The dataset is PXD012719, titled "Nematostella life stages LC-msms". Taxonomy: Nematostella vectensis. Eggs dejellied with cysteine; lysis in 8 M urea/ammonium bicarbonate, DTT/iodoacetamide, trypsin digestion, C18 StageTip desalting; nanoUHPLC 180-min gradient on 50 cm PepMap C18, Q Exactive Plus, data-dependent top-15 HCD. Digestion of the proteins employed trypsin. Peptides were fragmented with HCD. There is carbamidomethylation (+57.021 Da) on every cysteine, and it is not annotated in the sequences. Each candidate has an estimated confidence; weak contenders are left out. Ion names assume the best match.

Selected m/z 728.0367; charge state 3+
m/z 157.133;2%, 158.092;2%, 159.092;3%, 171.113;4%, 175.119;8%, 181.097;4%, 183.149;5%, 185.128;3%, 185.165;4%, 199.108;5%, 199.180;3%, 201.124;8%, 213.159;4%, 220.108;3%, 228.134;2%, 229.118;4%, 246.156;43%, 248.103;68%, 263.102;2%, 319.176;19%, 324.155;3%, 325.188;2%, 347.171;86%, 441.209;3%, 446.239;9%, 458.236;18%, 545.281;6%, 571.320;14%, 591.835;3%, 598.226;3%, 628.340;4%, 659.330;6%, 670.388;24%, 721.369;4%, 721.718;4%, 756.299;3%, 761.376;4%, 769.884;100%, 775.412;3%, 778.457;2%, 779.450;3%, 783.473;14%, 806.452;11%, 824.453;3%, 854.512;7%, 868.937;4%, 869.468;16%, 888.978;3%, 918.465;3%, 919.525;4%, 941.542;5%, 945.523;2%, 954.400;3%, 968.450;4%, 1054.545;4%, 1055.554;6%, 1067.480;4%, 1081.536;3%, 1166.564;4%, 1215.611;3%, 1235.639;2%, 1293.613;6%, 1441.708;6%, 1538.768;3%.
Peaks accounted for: 175.119 [y1 +R], 246.156 [y2 +A], 181.097 [y3²⁺ +D], 458.236 [y4 +P], 571.320 [y5 +L], 670.388 [y6 +V], 783.473 [y7 +I], 854.512 [y8 +A], 941.542 [y9 +S], 1215.611 [y11 +CN], 1441.708 [y13 +PE], 1538.768 [y14 +P], 769.884 [y14²⁺], 868.937 [y16²⁺ +PT], 918.465 [y17²⁺ +V], 248.103 [b2 +[Carbamyl]-GF], 347.171 [b3 +V], 446.239 [b4 +V], 158.092 [y1-NH3], 441.209 [y4-NH3], 761.376 [y14-NH3²⁺], 220.108 [a2], 319.176 [a3], 157.133 [int AI-CO], 171.113 [int PT-CO], 185.128 [int AI], 185.165 [int IV-CO], 199.108 [int PT], 213.159 [int IV], 324.155 [int PPE], 598.226 [int PPECN]
Proposed peptide: [Carbamyl]-GFVVPTPPECNSAIVLPDAR (fairly confident, 85%)
Explained intensity: 77% | Bond coverage: 15 of 19 | Source protein: Uncharacterized protein (NEMVEDRAFT_v1g247592, A7SV43) | Location: 803-822 | Organism: Nematostella vectensis | Measured neutral mass: 2181.088 Da | Residues the ladder does not order: G1-F2, P5-T6, P8-E9, C10-N11